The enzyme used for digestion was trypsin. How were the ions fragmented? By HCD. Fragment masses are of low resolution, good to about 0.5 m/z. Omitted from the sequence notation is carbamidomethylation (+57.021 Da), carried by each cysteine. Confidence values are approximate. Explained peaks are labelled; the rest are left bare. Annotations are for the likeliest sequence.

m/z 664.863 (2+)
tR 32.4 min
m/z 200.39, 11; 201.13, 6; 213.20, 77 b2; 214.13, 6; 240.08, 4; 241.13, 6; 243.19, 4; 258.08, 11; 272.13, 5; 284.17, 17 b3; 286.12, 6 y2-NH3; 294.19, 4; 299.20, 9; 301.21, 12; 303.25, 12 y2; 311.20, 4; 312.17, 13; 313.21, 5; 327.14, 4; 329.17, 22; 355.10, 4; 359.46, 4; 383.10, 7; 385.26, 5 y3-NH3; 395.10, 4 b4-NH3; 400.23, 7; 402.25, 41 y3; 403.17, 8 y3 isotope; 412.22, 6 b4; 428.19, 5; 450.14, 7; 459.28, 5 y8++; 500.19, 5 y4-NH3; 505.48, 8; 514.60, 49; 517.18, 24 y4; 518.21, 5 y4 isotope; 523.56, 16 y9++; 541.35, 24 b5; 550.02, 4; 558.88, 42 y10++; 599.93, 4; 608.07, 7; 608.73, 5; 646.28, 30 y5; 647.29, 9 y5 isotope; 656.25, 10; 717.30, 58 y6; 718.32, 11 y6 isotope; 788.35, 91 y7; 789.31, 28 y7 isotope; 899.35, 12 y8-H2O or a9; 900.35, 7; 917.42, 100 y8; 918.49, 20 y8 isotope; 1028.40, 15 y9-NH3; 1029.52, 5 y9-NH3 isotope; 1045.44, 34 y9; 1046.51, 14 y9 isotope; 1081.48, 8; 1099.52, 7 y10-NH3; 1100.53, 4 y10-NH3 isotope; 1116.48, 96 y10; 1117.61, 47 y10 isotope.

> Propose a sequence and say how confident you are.
LVAQEAAEDVKR
Reliability: 0.99

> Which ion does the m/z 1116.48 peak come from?
Ion y10 is the peak at m/z 1116.48: the last 10 residues (AQEAAEDVKR), charge 1+.